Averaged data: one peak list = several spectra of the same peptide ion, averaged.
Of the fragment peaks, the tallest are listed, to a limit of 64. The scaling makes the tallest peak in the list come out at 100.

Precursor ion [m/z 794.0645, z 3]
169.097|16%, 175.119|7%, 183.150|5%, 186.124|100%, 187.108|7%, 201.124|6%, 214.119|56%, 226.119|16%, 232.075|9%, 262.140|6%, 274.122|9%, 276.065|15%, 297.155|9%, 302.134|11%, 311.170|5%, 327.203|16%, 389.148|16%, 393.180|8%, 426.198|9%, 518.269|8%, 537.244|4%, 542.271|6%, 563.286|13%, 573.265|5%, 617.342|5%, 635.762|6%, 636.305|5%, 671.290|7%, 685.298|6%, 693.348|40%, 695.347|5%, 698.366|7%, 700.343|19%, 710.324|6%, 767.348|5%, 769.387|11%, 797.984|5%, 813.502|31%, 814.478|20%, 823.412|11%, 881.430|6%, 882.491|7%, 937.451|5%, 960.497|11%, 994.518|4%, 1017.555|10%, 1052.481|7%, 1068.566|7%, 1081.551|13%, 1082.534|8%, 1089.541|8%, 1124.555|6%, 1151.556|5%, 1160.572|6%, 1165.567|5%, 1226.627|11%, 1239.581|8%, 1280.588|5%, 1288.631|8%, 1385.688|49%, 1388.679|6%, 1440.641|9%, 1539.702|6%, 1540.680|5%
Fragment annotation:
ion	m/z
y2 +DK	262.140
y3 +M	393.180
y5 +GI	563.286
y6 +H	700.343
y8 +FL	960.497
y9 +E	1089.541
y10 +A	1160.572
y12 +GA	1288.631
y13 +P	1385.688
y13²⁺	693.348
y12-NH3²⁺	636.305
PGA internal	226.119
PGAA internal	297.155
PGAAE internal	426.198
PGAAEF internal	573.265
Likeliest peptide: VLM[+15.9949]HDNVAVPGAAEFLHGIMDK
Confidence in the match: 0.80
Also possible: VLMH[+15.9949]DNVAVPGAAEFLHGIMDK (0.10)
Source protein: Ribonucleotide monophosphatase NagD (nagD, P0AF24)
Protein's organism: Escherichia coli

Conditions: This sample is of Escherichia coli origin. For these spectra the fragmentation method was HCD.